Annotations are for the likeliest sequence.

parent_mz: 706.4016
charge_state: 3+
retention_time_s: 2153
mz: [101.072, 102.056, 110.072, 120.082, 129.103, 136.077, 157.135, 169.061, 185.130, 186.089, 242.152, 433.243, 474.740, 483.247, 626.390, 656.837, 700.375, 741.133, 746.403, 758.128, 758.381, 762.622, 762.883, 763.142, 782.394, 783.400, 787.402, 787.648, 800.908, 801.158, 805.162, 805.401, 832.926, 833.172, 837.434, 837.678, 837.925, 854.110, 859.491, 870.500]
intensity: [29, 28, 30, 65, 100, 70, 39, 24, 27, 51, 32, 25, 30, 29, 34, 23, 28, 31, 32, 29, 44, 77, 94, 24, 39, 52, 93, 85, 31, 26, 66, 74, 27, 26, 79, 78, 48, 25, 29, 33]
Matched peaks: 433.243 -> y4+ | 746.403 -> y7+ | 859.491 -> y8+ | 626.390 -> b6+ | 129.103 -> y1-H2O+ | 101.072 -> imm(Q) | 120.082 -> imm(F) | 136.077 -> imm(Y)
Best hit: VKLDAVPFPQYLDVVTQGK
Chance of being right: 90%
Chemical formula: C99H157N23O28 | Theoretical neutral mass: 2116.1568 Da | Source protein: Heme-binding protein A (DEACI_0294, A0A8S0W1P5) | Protein positions: 437-455 | Taxon: Acididesulfobacillus acetoxydans | Measured neutral mass: 2116.183 Da

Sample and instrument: The analysed material came from Acididesulfobacillus acetoxydans. enzyme=trypsin. The peptide ions were fragmented by HCD; the mass spectrometer was Orbitrap Exploris 480.